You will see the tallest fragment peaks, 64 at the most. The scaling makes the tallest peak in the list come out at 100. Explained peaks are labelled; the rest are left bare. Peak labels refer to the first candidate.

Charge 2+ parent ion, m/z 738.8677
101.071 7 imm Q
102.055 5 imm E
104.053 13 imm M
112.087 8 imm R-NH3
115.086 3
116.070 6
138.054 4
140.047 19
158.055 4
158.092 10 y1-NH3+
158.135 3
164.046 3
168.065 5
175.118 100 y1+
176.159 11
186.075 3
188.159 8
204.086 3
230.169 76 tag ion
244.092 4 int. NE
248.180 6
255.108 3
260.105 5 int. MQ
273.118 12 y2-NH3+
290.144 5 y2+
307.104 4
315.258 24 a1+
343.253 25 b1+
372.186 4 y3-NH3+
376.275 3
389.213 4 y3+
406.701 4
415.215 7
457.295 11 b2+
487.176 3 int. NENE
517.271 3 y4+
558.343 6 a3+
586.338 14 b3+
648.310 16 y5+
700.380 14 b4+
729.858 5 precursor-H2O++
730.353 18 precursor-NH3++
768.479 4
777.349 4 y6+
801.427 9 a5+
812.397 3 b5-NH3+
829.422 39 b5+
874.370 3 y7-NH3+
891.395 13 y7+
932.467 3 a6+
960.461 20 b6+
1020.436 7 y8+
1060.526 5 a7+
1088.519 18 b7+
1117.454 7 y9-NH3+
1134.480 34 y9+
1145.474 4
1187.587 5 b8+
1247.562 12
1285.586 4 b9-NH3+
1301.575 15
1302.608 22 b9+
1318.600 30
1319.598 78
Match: [TMT6plex]-INENEMQVDR
How sure: high, 99%
Calculated mass: 1475.7241 Da
Error: -2.2 ppm
Cleavages seen: 9 of 9
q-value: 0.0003
Source protein: Dystroglycan 1 (NEMVEDRAFT_v1g244701, A7SEJ5)
Location: 1125-1134
Protein's organism: Nematostella vectensis
Stretches of unproven order: none

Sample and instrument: Species of origin: Nematostella vectensis. The sample: material: decellularized mesoglea (extracellular matrix). Digestion was done with trypsin. The mass spectrometer was Q Exactive.